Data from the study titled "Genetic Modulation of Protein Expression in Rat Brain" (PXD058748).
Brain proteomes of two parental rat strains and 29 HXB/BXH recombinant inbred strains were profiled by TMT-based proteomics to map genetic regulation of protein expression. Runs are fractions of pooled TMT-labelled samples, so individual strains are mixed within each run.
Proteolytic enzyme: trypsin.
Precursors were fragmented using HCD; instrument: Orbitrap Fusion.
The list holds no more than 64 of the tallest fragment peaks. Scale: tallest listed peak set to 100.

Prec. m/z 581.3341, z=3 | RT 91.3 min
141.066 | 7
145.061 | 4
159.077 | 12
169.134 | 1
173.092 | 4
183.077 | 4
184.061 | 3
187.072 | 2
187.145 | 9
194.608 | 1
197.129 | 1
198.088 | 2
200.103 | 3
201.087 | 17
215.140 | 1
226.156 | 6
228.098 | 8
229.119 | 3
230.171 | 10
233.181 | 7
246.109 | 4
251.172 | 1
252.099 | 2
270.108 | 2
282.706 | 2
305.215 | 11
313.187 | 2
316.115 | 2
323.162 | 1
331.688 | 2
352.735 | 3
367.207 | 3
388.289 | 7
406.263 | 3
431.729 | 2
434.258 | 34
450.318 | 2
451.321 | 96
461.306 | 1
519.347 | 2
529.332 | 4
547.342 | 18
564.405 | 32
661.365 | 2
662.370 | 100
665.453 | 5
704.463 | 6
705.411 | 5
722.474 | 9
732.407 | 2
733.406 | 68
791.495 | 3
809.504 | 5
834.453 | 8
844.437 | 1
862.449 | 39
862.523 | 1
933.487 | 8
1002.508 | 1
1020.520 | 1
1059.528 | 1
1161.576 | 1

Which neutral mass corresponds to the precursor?
The expression (m/z − 1.00728) × 3 evaluates to 1740.980 Da.

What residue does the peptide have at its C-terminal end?
Lysine (K)

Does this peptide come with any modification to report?
Yes. Modification(s): a TMTpro tag on the N-terminus and a TMTpro tag on K11.

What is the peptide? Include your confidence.
(+304.21)-ELDAEASGTLK(+304.21)
Reliability: 99%

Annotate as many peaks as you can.
141.066 is internal-AS-H2O; 145.061 is internal-SG; 159.077 is internal-AS; 173.092 is internal-AE-CO; 183.077 is internal-AE-H2O; 187.072 is internal-DA; 187.145 is internal-TL-CO; 197.129 is internal-TL-H2O; 201.087 is internal-AE; 215.140 is internal-TL; 228.098 is internal-SGT-H2O; 229.119 is internal-LD; 246.109 is internal-SGT; 282.706 is y2 2+; 305.215 is tag ion; 316.115 is internal-DAE; 352.735 is y4-H2O 2+; 406.263 is a1; 434.258 is b1; 451.321 is y1; 519.347 is a2; 529.332 is b2-H2O; 547.342 is b2; 564.405 is y2; 662.370 is b3; 665.453 is y3; 704.463 is y4-H2O; 705.411 is a4; 722.474 is y4; 733.406 is b4; 791.495 is y5-H2O; 809.504 is y5; 834.453 is a5; 844.437 is b5-H2O; 862.449 is b5; 933.487 is b6; 1002.508 is b7-H2O; 1020.520 is b7; 1059.528 is b8-H2O

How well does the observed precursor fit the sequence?
m/z calculated: 581.3324. Resulting error: +2.9 ppm.

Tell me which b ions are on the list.
b1, b2, b3, b4, b5, b6 and b7.

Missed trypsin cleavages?
None present.